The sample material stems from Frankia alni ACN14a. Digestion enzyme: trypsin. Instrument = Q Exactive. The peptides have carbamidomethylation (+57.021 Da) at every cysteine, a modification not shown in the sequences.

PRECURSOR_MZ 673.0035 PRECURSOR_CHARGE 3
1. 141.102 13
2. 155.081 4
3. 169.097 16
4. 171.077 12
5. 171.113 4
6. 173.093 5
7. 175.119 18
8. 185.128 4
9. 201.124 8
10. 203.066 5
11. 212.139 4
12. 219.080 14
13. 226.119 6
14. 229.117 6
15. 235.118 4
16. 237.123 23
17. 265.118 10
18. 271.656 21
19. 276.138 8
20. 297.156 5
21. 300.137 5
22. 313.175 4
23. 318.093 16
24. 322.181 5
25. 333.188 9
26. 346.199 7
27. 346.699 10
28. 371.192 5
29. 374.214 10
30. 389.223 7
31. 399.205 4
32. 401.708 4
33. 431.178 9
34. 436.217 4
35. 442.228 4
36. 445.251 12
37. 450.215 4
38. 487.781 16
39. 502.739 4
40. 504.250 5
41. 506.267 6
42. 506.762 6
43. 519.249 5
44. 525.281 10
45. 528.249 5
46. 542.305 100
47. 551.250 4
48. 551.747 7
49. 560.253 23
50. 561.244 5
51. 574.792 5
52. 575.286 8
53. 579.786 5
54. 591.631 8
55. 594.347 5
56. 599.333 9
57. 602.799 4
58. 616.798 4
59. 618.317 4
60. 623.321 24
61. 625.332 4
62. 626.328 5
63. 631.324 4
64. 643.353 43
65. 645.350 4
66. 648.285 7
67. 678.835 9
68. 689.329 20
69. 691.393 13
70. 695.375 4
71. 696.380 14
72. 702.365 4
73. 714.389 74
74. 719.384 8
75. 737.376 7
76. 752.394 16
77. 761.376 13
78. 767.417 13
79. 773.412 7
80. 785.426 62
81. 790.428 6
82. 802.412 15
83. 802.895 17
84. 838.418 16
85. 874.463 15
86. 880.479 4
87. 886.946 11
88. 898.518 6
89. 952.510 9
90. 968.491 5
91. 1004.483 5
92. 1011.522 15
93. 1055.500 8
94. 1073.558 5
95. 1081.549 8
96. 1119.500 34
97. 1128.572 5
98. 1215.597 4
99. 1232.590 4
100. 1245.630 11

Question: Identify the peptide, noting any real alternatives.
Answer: {"M[Oxidation]KIDANLSDDLAATPAGAAR": "firm, 99%"}

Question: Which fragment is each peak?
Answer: 141.102 is internal PA-CO, 155.081 is internal AT-H2O, 169.097 is internal PA, 173.093 is internal AT, 175.119 is y1, 185.128 is internal LA, 201.124 is internal LS, 203.066 is internal SD, 212.139 is b2-CH4SO, 226.119 is internal PAG, 229.117 is internal ID, 271.656 is y6²⁺, 276.138 is b2, 297.156 is internal PAGA, 313.175 is y7-H2O²⁺, 318.093 is internal SDD, 322.181 is y7²⁺, 371.192 is internal DLAA, 374.214 is y4, 389.223 is b3, 401.708 is b7²⁺, 431.178 is internal LSDD, 436.217 is b8-H2O²⁺, 445.251 is y5, 502.739 is b9²⁺, 504.250 is b4, 525.281 is y6-NH3, 542.305 is y6, 551.250 is b10-H2O²⁺, 560.253 is b10²⁺, 575.286 is b5, 616.798 is b11²⁺, 625.332 is b6-CH4SO, 626.328 is y7-NH3, 643.353 is y7, 689.329 is b6, 696.380 is y8-H2O, 714.389 is y8, 767.417 is y9-H2O, 785.426 is y9, 802.412 is b7, 898.518 is y10, 1055.500 is b10-CH4SO, 1119.500 is b10, 1128.572 is y12, 1215.597 is y13, 1232.590 is b11
Another precursor seems to contribute: TYESIGSGSVFAK, 2+, precursor 673.33. Ions: 265.118 is b2, 695.375 is y7, 752.394 is y8, 952.510 is y10, 1081.549 is y11